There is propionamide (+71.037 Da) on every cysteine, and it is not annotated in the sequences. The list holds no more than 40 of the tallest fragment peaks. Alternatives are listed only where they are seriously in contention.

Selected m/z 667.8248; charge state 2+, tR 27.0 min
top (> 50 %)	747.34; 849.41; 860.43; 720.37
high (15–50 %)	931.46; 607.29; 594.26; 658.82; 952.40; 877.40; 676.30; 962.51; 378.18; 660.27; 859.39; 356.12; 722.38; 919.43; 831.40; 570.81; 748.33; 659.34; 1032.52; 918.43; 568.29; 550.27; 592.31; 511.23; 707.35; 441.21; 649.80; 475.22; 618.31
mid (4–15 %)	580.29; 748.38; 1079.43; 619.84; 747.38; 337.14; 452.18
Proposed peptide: SGNNIELGTACGK
Conf.: firm
Theoretical neutral mass: 1333.6296 Da | Explained intensity: 28% | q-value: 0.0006 | Source protein: Large ribosomal subunit protein eL30 (RPL30, P62888) | Residues: 75-87 | Measured neutral mass: 1333.635 Da | Cleavage: one end was not made by the enzyme | Order taken from the database: S1-I5, T9-A10, C11-K13
What each peak is: 356.12 is b4-NH3 | 378.18 is y3 | 550.27 is y5 | 607.29 is y6 | 658.82 is parent-H2O 2+ | 720.37 is y7 | 831.40 is y8-H2O | 849.41 is y8

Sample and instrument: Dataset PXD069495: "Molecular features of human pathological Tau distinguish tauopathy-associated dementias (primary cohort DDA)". The origin of the sample is Homo sapiens. Sample conditions: material: cerebral cortex; clinical group: chronic traumatic encephalopathy; extract: sarkosyl-insoluble fraction. The proteins underwent trypsin digestion. The instrument used was timsTOF Pro.